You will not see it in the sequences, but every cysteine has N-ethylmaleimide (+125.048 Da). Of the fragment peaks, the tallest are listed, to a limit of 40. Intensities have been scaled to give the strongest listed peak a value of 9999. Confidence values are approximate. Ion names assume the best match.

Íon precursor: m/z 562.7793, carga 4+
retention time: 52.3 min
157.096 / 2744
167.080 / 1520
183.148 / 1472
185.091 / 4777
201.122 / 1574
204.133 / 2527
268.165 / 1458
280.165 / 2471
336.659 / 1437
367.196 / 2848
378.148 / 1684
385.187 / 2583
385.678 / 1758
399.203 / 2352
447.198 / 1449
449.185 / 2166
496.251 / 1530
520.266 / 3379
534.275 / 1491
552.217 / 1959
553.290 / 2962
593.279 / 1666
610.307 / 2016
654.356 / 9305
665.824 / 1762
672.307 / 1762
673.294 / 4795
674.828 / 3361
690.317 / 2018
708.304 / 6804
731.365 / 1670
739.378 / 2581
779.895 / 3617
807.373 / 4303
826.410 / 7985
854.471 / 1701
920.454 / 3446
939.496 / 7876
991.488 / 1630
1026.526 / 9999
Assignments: 708.304 is y6, 673.294 is b6-NH3, 807.373 is y7, 779.895 is y14++, 920.454 is y8, 520.266 is y14+++, 674.828 is y12++, 385.187 is b7-H2O++, 399.203 is y3, 690.317 is b6, 610.307 is y11++, 665.824 is y12-H2O++, 672.307 is b6-H2O, 385.678 is b7-NH3++, 731.365 is y13++, 593.279 is y5, 991.488 is y9, 496.251 is y9++, 447.198 is b4-NH3, 336.659 is b6-H2O++
Best candidate: QPHTPEPIEDLALVN[Deamidated]GHHDK
ID confidence: 99%
Mods: deamidation on N15 | Monoisotopic mass: 2247.0920 Da | Precursor error: -1.7 ppm | Intensity explained: 43% | Bond coverage: 10 of 19 | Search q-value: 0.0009 | Protein match: Conserved oligomeric Golgi complex subunit 8 (FGENESH: predicted gene_17.102, A0A0K3CQW9) | Location: 781-800 | Taxon: Rhodotorula toruloides | Neutral mass: 2247.088 Da | Stretches of unproven order: Q1-E6, D10-L11, G16-H17, H18-K20

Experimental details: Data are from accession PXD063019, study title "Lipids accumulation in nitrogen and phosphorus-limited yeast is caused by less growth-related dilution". Organisms in this study: Yarrowia lipolytica and Rhodotorula toruloides. Sample details: strain: IFO0880; material: cells; method: label-free data-dependent acquisition, Orbitrap Fusion Lumos. Peptides were generated by digestion with trypsin. The experiment used HCD for fragmentation.